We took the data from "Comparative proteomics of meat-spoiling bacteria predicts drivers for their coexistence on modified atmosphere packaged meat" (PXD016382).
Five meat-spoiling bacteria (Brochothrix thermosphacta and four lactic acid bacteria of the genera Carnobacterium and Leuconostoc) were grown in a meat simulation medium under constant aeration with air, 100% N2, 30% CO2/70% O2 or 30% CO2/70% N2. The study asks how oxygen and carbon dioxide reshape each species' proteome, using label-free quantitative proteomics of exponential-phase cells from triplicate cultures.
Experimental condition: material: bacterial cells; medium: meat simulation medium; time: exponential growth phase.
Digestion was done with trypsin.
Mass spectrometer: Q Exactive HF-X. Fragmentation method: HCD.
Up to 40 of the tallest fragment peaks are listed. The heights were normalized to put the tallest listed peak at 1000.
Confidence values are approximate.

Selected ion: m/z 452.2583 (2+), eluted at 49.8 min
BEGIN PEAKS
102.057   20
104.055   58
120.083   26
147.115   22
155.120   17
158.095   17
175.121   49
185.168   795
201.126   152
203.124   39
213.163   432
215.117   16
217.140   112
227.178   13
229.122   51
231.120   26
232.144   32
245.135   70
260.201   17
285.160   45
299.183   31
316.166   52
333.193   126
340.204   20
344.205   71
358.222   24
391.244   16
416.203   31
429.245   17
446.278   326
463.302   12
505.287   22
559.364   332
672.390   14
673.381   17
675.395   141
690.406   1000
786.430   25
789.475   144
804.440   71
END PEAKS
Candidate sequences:
1. VEGINMIK - 90%
Mods: none; Molecular formula: C39H70N10O12S; Error: +13.8 ppm; Share of listed intensity explained: 13%; Bonds covered: 6 of 7; Protein: Large ribosomal subunit protein uL24 (rplX, A0A1D2JVC5); Precursor neutral mass: 902.502 Da; Peptide ends: one end was not made by the enzyme
Peak identities: 147.115 [y1], 260.201 [y2], 391.244 [y3], 505.287 [y4], 675.395 [y6], 804.440 [y7], 229.122 [b2], 786.430 [y7-H2O], 201.126 [a2], 102.057 [imm. E], 104.055 [imm. M]